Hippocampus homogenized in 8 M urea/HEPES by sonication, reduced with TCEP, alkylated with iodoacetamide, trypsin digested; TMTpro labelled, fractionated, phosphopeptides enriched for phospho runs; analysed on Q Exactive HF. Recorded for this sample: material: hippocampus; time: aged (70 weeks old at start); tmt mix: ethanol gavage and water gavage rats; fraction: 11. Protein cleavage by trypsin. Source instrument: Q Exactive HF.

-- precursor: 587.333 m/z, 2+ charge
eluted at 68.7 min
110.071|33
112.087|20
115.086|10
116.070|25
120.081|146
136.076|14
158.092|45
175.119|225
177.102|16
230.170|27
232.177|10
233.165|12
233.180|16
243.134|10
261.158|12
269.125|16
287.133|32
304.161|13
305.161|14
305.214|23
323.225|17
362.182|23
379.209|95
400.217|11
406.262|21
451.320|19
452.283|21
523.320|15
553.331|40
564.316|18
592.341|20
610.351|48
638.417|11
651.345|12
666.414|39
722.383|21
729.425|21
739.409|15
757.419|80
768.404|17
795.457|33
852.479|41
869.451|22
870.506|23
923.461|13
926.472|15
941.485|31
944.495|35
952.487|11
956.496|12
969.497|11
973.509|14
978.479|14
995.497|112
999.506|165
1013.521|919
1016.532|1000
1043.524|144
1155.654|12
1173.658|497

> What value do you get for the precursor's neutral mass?
Using (m/z − 1.00728) × 2, the mass is 1172.651 Da.

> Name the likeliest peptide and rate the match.
(+304.21)-TFLEGFR, 0.90

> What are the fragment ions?
112.09 [imm(R-NH3)], 120.08 [imm(F)], 158.09 [y1-NH3], 175.12 [y1], 305.16 [y2-NH3], 305.21 [intact tag], 362.18 [y3-NH3], 379.21 [y3], 406.26 [b1], 553.33 [b2], 638.42 [a3], 666.41 [b3], 768.40 [y6], 795.46 [b4], 852.48 [b5], 1173.66 [parent]
Likely co-fragmented peptide: (+304.21)-FASFIER [z=2] - 304.16 [y2], 523.32 [b2], 564.32 [y4], 610.35 [b3], 651.35 [y5], 722.38 [y6], 757.42 [b4], 870.51 [b5]